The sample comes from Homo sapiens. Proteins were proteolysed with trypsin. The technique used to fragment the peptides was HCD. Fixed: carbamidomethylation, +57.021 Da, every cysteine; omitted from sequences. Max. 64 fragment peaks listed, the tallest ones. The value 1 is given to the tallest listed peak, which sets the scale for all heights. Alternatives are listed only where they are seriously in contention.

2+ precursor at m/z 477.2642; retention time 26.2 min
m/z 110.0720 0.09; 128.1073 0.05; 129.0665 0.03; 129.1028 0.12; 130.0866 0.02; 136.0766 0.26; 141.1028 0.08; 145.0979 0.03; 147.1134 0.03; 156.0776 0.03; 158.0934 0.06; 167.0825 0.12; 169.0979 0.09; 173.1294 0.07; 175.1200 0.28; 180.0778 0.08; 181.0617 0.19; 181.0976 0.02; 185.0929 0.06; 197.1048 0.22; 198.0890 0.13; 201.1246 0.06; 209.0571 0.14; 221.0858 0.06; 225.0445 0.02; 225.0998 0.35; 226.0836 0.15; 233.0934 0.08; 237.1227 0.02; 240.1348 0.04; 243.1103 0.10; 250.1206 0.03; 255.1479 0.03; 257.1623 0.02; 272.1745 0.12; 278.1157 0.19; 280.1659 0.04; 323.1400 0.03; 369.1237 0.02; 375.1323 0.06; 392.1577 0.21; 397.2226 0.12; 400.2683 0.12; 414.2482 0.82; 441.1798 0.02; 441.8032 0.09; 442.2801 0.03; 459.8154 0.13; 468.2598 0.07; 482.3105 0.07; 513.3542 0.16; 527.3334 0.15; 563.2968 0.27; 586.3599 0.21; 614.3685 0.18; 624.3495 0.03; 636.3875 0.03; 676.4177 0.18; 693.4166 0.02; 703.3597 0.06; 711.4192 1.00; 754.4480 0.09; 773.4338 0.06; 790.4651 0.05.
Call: QNPSLPAAR
Assignment confidence: 99%
Competing matches: none
Mods: none | Monoisotopic mass: 952.5090 Da | Bond coverage: 5 of 8 | Source protein: PH domain leucine-rich repeat-containing protein phosphatase 1 (PHLPP1, O60346) | Position in protein: 674-682 | Precursor neutral mass: 952.514 Da | Residues the ladder does not order: Q1-N2, P6-A8
Fragment matches:
  711.42 y7
  414.25 y4
  225.10 b2-18
  175.12 y1
  614.37 y6
  527.33 y5
  226.08 b2-17
  397.22 y4-17
  167.08 PS-18 internal
  243.11 b2
  169.10 PA internal
  141.10 PA-28 internal
  468.26 p-18^2+
  173.13 SL-28 internal
  201.12 SL internal
  185.09 PS internal
  158.09 y1-17
  240.13 PAA internal
  323.14 b3-17